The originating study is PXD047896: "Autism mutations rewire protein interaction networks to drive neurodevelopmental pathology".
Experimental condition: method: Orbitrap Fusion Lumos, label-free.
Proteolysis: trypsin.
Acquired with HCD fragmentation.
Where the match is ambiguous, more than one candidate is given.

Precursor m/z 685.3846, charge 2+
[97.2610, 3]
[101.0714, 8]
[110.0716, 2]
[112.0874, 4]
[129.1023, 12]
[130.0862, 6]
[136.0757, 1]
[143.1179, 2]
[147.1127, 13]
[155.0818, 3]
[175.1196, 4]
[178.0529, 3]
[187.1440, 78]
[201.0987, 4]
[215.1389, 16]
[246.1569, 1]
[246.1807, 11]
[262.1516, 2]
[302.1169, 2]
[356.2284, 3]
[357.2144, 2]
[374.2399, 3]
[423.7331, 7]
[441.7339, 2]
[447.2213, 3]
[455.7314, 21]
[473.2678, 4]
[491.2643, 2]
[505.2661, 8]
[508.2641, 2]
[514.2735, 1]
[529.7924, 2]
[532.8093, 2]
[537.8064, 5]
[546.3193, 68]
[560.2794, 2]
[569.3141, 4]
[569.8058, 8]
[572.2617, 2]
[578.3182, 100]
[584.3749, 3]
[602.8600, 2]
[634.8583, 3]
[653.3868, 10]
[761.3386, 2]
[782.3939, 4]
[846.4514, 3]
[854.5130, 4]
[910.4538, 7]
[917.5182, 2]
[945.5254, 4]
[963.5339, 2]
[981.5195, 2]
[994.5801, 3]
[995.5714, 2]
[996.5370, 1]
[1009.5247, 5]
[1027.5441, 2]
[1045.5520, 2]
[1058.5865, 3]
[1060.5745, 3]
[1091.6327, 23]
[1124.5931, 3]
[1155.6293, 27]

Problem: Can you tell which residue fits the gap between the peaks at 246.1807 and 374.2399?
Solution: The spacing of 128.0592 matches glutamine (Q), whose residue mass is 128.0586.

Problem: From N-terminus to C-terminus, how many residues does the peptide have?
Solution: The peptide has 12 residues.

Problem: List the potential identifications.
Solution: TLPGM(+15.99)NRPIQVK, probability 99%

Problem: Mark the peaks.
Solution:
imm. Q 101.0714
imm. R-NH3 112.0874
y1-H2O+ 129.1023
y1-NH3+ 130.0862
y1+ 147.1127
internal PG 155.0818
a2+ 187.1440
b2+ 215.1389
y2+ 246.1807
internal PGM(+15.99) 302.1169
y3-H2O+ 356.2284
y3-NH3+ 357.2144
y3+ 374.2399
y9++ 529.7924
y10-CH4SO++ 546.3193
y10-NH3++ 569.8058
internal PGM(+15.99)NR 572.2617
y10++ 578.3182
y5+ 584.3749
y11-CH4SO++ 602.8600
y11++ 634.8583
prec-CH4SO++ 653.3868
y7+ 854.5130
y9-CH4SO+ 994.5801
b9+ 996.5370
y9+ 1058.5865
y10-CH4SO+ 1091.6327
b10+ 1124.5931
y10+ 1155.6293

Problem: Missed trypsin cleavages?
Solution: None.